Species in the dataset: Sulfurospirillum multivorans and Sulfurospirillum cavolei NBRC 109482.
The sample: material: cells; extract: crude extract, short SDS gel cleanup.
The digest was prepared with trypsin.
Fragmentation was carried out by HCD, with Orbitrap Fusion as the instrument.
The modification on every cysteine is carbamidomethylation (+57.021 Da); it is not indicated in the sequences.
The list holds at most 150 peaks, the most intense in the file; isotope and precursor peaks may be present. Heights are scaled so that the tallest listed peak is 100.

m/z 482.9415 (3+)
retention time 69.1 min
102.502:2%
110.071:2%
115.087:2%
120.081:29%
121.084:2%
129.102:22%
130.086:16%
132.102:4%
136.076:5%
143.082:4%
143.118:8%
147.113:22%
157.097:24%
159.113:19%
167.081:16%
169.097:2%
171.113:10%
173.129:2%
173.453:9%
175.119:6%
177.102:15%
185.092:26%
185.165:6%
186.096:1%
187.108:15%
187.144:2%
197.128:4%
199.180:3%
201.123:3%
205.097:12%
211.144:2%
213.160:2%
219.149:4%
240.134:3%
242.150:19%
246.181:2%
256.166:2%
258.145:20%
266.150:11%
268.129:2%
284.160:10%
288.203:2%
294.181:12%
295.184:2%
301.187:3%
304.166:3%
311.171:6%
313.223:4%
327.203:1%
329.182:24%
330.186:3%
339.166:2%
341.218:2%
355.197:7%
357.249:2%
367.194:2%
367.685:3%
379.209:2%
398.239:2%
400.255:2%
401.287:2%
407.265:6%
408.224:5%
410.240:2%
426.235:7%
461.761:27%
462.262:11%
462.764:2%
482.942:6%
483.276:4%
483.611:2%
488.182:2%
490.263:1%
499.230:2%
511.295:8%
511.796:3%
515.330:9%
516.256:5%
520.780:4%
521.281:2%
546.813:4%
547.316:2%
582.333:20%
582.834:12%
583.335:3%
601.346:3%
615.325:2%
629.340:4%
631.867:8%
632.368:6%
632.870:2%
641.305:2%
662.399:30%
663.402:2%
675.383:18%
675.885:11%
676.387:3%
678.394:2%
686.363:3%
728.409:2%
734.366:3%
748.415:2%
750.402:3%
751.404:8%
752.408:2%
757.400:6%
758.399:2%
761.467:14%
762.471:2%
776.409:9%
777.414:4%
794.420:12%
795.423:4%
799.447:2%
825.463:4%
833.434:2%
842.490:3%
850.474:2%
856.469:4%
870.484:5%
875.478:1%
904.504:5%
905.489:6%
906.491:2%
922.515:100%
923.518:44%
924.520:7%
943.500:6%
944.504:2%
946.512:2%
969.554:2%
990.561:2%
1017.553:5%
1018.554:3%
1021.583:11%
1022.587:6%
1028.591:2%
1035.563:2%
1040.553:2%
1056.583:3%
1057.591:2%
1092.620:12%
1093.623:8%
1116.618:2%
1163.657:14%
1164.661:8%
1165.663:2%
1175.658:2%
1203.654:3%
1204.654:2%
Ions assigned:
115.087  int. AA-CO
120.081  Imm-F
121.084  Imm-F M+1
129.102  y(1)-H2O
130.086  y(1)-NH3
143.082  int. AA
143.118  int. VA-CO
147.113  y(1)
157.097  a(2)
159.113  int. SV-CO
167.081  b(2)-H2O
169.097  int. SV-H2O
171.113  int. VA
185.092  b(2)
186.096  b(2) M+1
187.108  int. SV
197.128  int. VP
240.134  int. SVA-H2O
242.150  int. VAA
256.166  a(3)
258.145  int. SVA
266.150  b(3)-H2O
284.160  b(3)
294.181  y(2)
295.184  y(2) M+1
327.203  a(4)
329.182  int. SVAA
330.186  int. SVAA M+1
341.218  int. VAAV
355.197  b(4)
398.239  a(5)
407.265  y(3)
408.224  b(5)-H2O
426.235  b(5)
461.761  y(7)^2
462.262  y(7)^2 M+1
462.764  y(7)^2 M+2
482.942  p^3
483.276  p^3 M+1
483.611  p^3 M+2
511.295  y(8)^2
511.796  y(8)^2 M+1
516.256  int. PFRD
520.780  b(10)^2
521.281  b(10)^2 M+1
546.813  y(9)^2
547.316  y(9)^2 M+1
582.333  y(10)^2
582.834  y(10)^2 M+1
583.335  y(10)^2 M+2
629.340  int. PFRDI
631.867  y(11)^2
632.368  y(11)^2 M+1
632.870  y(11)^2 M+2
675.383  y(12)^2
675.885  y(12)^2 M+1
676.387  y(12)^2 M+2
678.394  y(5)
776.409  int. PFRDIF
777.414  int. PFRDIF M+1
825.463  y(6)
904.504  y(7)-H2O
905.489  y(7)-NH3
906.491  y(7)-NH3 M+1
922.515  y(7)
923.518  y(7) M+1
924.520  y(7) M+2
1021.583  y(8)
1022.587  y(8) M+1
1040.553  b(10)
1092.620  y(9)
1093.623  y(9) M+1
1163.657  y(10)
1164.661  y(10) M+1
1165.663  y(10) M+2
Likeliest peptide: PSVAAVPFRDIFK
Probability: 99%
Elemental formula: C69H107N17O17 | Monoisotopic mass: 1445.8031 Da | Mass error: -0.3 ppm | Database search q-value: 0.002 | Protein match: Oxidoreductase, YkgE/YkgF-like (SMUL_1318, A0AA86ALB8) | Protein positions: 441-453 | Neutral mass: 1445.803 Da | Termini: one end was not made by the enzyme | Order not fixed by the main ion series: R9-D10